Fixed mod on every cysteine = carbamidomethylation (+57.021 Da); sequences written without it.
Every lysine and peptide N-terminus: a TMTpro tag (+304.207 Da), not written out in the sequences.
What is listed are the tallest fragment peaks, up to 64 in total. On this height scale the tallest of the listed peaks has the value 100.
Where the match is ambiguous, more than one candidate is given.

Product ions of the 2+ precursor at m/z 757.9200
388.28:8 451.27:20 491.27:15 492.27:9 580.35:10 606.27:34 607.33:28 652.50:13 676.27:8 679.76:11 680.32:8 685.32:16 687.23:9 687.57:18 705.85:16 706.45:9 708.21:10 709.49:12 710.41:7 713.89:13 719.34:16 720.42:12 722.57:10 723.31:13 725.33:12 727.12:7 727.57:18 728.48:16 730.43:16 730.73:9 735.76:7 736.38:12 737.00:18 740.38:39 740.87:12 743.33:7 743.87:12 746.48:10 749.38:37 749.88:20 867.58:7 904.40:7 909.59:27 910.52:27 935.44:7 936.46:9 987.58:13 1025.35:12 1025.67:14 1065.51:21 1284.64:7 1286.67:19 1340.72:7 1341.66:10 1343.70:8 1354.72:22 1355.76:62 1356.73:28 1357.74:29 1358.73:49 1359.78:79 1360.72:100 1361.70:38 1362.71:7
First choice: WDLSEEK (90%)
PTMs: only the fixed ones; Error: -1.3 ppm; Cleavages seen: 6 of 6; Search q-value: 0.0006; Protein match: Malto-oligosyltrehalose synthase (KY5_6309c, A0A291QIH6); Protein's organism: Streptomyces formicae; Precursor neutral mass: 1513.825 Da
Annotated peaks: b2 at 606.27; y5 at 909.59; y1 at 451.27; b3 at 719.34; b1 at 491.27; y3 at 709.49; y2 at 580.35; b5 at 935.44

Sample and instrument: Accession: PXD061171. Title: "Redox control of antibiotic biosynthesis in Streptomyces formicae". The sample was obtained from Streptomyces formicae. The sample was digested using trypsin. Which instrument and fragmentation? Orbitrap Eclipse and CID. Expect fragment mass errors of up to 0.5 m/z.